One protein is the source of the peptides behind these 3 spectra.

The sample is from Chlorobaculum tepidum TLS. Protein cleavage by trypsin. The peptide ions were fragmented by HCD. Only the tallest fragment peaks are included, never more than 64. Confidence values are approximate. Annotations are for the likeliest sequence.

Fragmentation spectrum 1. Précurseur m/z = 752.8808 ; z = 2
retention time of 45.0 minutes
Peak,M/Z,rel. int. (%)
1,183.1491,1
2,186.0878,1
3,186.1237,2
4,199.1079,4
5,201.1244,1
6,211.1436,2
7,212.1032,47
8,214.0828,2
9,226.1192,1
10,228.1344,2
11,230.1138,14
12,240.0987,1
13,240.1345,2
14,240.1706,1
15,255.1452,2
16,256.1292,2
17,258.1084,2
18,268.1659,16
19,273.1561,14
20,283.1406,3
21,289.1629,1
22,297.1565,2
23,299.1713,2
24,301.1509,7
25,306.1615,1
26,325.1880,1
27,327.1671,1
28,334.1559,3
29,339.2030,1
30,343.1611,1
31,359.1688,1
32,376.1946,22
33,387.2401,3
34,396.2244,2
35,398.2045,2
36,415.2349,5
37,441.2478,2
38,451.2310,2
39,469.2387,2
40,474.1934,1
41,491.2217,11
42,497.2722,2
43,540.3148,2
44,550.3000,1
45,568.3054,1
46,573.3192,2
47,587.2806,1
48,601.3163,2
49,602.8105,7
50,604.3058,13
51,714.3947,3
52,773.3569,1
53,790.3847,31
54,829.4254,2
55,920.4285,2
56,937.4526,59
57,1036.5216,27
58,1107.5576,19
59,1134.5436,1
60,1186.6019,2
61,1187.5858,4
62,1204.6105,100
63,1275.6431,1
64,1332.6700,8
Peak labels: 1204.61 is y10, 937.45 is y7, 212.10 is b3-H2O, 790.38 is y6, 1036.52 is y8, 376.19 is y3, 1107.56 is y9, 268.17 is PAV internal, 273.16 is a4, 230.11 is b3, 604.31 is y5, 491.22 is y4, 1332.67 is y12, 301.15 is b4, 602.81 is y10^2, 415.23 is PAVF internal, 1187.59 is y10-NH3, 283.14 is b4-H2O, 714.39 is PAVFWL internal, 334.16 is FW internal, 469.24 is b6, 920.43 is y7-NH3, 398.20 is b5, 297.16 is GAPA internal, 601.32 is PAVFW internal, 451.23 is b6-H2O, 240.13 is APA internal, 540.31 is a7, 1186.60 is y10-H2O, 441.25 is a6, 339.20 is APAV internal, 773.36 is y6-NH3, 226.12 is GAP internal, 359.17 is y3-NH3, 550.30 is b7-H2O, 587.28 is y5-NH3, 327.17 is TGAP internal, 568.31 is b7, 474.19 is y4-NH3, 289.16 is y2, 1275.64 is y11, 306.16 is FW-CO internal
Match: ATGAPAVFWLDSNR [0.99]

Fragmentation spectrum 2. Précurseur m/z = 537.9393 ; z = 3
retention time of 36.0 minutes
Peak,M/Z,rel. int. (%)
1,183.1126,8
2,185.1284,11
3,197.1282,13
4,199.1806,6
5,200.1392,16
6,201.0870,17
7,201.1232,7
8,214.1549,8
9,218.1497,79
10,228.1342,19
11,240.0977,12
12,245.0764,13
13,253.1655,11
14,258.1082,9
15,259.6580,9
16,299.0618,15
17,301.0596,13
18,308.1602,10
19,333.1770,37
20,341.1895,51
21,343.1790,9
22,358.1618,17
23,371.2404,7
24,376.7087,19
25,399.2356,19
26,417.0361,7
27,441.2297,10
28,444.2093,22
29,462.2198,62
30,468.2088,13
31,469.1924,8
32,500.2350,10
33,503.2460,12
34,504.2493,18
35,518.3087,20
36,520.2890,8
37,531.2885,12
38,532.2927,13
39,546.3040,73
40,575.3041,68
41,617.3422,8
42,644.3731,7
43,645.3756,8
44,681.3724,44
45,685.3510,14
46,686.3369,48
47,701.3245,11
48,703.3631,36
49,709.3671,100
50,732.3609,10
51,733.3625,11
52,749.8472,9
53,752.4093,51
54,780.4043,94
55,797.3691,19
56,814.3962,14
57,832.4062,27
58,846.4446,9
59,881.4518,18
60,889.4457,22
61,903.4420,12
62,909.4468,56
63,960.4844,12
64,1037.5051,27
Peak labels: 709.37 is b5, 780.40 is b6, 218.15 is y2, 546.30 is b4, 575.30 is y5, 462.22 is y4, 909.45 is b7, 752.41 is a6, 686.34 is y6-NH3, 681.37 is a5, 333.18 is y3, 703.36 is y6, 1037.51 is b8, 832.41 is y7, 444.21 is y4-H2O, 518.31 is a4, 399.24 is b3, 881.45 is a7, 358.16 is IED internal, 201.09 is AE internal, 200.14 is y2-H2O, 685.35 is y6-H2O, 814.40 is y7-H2O, 245.08 is ED internal, 903.44 is y8, 240.10 is EQ-H2O internal, 253.17 is b2-NH3, 500.24 is EQIE internal, 343.18 is y6-H2O^2, 258.11 is EQ internal, 371.24 is a3, 201.12 is y2-NH3
Match: LREFYAEQIEDAK [0.99]

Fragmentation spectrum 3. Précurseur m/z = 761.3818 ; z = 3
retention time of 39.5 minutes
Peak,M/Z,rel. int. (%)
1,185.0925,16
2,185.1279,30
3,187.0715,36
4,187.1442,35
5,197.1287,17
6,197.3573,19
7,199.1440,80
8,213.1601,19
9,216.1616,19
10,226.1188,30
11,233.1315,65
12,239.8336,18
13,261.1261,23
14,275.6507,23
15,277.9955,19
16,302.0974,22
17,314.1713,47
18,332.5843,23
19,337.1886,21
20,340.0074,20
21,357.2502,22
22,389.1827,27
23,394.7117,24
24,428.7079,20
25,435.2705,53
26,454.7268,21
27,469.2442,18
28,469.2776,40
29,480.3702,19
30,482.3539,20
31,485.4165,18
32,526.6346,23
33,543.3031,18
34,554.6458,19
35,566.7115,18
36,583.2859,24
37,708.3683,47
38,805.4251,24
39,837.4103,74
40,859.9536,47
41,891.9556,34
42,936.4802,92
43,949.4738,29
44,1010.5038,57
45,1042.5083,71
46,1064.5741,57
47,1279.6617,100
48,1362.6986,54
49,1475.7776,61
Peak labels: 1279.66 is y11, 936.48 is y8, 199.14 is b2, 837.41 is y7, 1042.51 is y19^2, 233.13 is LM(+15.99)-CO internal, 1475.78 is y13-CH4SO, 1064.57 is y9, 1010.50 is y19-CH4SO^2, 1362.70 is y12-CH4SO, 435.27 is y3, 314.17 is b3, 859.95 is y16-CH4SO^2, 708.37 is y6, 187.07 is DA internal, 891.96 is y16^2, 949.47 is y17^2, 275.65 is y4^2, 261.13 is LM(+15.99) internal, 302.10 is DAD internal, 213.16 is VL internal
Match: VVDADGSVLM(+15.99)SQKVETGDIFR [0.99]

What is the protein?
Isocitrate dehydrogenase [NADP] (icd, Q8KFH5).

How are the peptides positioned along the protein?
LREFYAEQIEDAK (233-245), VVDADGSVLMSQKVETGDIFR (438-458), ATGAPAVFWLDSNR (480-493).

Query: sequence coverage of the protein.
Coverage by residue: 48 of 741 (6%).